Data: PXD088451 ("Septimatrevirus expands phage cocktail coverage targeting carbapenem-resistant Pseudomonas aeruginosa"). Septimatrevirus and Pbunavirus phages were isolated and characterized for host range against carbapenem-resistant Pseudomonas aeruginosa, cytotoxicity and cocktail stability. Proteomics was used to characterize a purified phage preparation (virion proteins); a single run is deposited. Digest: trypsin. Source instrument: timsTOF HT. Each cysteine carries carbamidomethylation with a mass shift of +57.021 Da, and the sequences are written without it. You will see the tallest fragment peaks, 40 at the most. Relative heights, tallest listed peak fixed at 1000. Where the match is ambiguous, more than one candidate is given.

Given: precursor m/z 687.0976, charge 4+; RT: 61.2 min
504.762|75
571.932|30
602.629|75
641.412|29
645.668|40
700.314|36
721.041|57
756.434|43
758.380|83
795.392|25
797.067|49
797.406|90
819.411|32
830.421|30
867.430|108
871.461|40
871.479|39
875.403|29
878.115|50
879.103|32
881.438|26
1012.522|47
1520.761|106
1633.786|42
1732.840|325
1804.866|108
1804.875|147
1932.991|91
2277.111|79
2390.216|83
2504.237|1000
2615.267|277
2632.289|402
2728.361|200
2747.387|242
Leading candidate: LQDLDDIKAPDGVDIEHN(deam)DAPGLKR (99%)
PTMs: deamidation on N18
Precursor mass error: -0.1 ppm
Cleavages seen: 12 of 24
Peaks accounted for: 504.76 [y(9)++], 641.41 [y(6)], 700.31 [b(6)], 721.04 [y(20)+++], 756.43 [y(7)], 795.39 [b(7)-H2O], 797.07 [y(22)+++], 797.41 [y(22)+++ isotope], 867.43 [y(16)++], 871.46 [y(8)], 878.12 [y(24)+++], 1012.52 [b(9)], 1804.88 [y(17)], 1932.99 [y(18)], 2504.24 [y(23)], 2615.27 [y(24)-NH3], 2632.29 [y(24)]